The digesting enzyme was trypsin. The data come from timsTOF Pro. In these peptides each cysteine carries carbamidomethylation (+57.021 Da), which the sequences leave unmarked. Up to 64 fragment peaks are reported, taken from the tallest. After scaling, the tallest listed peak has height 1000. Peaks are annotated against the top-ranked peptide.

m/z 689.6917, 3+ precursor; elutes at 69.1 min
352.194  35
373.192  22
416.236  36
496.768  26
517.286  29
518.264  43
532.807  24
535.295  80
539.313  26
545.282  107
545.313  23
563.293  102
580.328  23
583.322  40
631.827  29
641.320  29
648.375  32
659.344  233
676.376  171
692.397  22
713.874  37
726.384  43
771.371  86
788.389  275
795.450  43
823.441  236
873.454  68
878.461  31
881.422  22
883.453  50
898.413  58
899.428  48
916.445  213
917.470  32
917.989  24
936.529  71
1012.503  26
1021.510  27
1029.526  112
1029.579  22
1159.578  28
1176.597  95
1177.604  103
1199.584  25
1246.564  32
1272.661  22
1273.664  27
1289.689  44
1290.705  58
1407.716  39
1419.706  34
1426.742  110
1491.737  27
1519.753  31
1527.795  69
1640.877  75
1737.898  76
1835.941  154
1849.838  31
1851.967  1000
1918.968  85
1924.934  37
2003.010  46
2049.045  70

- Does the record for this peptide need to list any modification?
  Negative.

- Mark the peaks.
  1851.967 = y(15), 788.389 = y(6), 659.344 = y(5), 916.445 = y(7), 676.376 = internal PNLTHL, 1029.526 = y(8), 1426.742 = y(11), 1177.604 = y(9) M+1, 563.293 = internal PNLTH, 1176.597 = y(9), 771.371 = y(6)-NH3, 1737.898 = y(14)-NH3, 1640.877 = y(13), 1527.795 = y(12), 873.454 = b(8)-H2O, 899.428 = y(7)-NH3, 1289.689 = y(10), 518.264 = internal FLQE, 713.874 = y(11)²⁺, 917.470 = y(15)-H2O²⁺, 641.320 = b(6), 631.827 = b(11)-NH3²⁺, 1159.578 = y(9)-NH3, 1273.664 = y(10)-NH3 M+1, 1021.510 = b(9)-NH3, 1012.503 = y(8)-NH3, 917.989 = y(15)-NH3²⁺, 545.313 = y(4), 1272.661 = y(10)-NH3

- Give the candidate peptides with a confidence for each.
  NTPNLTHLFLQENQLER
Confidence: secure, 99%

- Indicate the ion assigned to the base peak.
  m/z 1851.967 is identified as y(15), representing the last 15 residues (PNLTHLFLQENQLER), charge 1+.

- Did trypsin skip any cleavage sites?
  Zero.

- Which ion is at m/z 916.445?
  m/z 916.445 = y(7); the last 7 residues (QENQLER), charge 1+.